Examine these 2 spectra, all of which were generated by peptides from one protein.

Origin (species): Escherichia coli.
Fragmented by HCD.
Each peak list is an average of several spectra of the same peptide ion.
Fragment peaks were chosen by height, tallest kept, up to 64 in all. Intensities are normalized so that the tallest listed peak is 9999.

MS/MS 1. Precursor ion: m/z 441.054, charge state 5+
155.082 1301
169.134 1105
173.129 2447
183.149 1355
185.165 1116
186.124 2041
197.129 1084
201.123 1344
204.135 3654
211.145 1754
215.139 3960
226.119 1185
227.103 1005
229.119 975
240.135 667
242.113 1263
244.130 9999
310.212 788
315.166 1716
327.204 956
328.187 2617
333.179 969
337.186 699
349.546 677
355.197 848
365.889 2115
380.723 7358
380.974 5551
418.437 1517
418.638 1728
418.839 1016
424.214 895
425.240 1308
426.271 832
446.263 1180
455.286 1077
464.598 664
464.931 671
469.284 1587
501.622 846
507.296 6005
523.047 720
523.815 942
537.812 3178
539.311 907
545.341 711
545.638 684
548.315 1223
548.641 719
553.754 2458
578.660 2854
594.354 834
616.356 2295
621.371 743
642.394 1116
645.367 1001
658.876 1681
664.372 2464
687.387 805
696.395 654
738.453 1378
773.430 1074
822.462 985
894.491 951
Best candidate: LPGSLVDVRPVRDTLHLEGK
Reliability: confident, 99%
Identified fragments:
mz,ion
507.296,y13+++
204.135,y2+
578.660,y15+++
328.187,internal-LVD
664.372,y18+++
616.356,y16+++
186.124,y2-H2O+
211.145,b2+
418.638,y19^5 iso1
315.166,y3-H2O+
418.437,y19^5
183.149,a2+
242.113,internal-PGS
446.263,y4+
418.839,y19^5 iso2
333.179,y3+
327.204,a4+
355.197,b4+
337.186,b4-H2O+
545.638,y14+++

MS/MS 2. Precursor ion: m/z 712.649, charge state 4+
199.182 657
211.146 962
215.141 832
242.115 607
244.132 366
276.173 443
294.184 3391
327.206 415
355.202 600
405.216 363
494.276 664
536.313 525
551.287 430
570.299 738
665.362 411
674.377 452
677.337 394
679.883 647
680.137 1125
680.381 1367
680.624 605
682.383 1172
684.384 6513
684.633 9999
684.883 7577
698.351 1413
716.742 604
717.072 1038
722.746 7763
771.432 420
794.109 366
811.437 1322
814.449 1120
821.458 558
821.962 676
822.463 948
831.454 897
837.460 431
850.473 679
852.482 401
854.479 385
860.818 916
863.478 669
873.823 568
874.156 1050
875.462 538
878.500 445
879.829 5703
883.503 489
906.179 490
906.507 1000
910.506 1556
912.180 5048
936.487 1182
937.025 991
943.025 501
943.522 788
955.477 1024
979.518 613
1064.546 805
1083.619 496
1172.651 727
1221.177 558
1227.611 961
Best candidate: LPGSLVDVRPVRDTLHLEGKELEFK
Reliability: confident, 99%
Identified fragments:
mz,ion
684.633,y24++++ iso1
722.746,y18+++
684.883,y24++++ iso2
684.384,y24++++
879.829,y23+++
912.180,y24+++
294.184,y2+
682.383,b7+
211.146,b2+
860.818,y22+++
850.473,y7+
979.518,y8+
242.115,internal-PGS
355.202,b4+
536.313,y4+
1083.619,y18++
878.500,b16++
276.173,y2-H2O+
771.432,b21+++
327.206,a4+
665.362,y5+
794.109,y20+++
405.216,y3-H2O+

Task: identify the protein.
Small ribosomal subunit protein bS1 (rpsA, P0AG67).

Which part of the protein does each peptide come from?
LPGSLVDVRPVRDTLHLEGK (131-150), LPGSLVDVRPVRDTLHLEGKELEFK (131-155).

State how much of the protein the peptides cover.
4% (25 of 557 residues).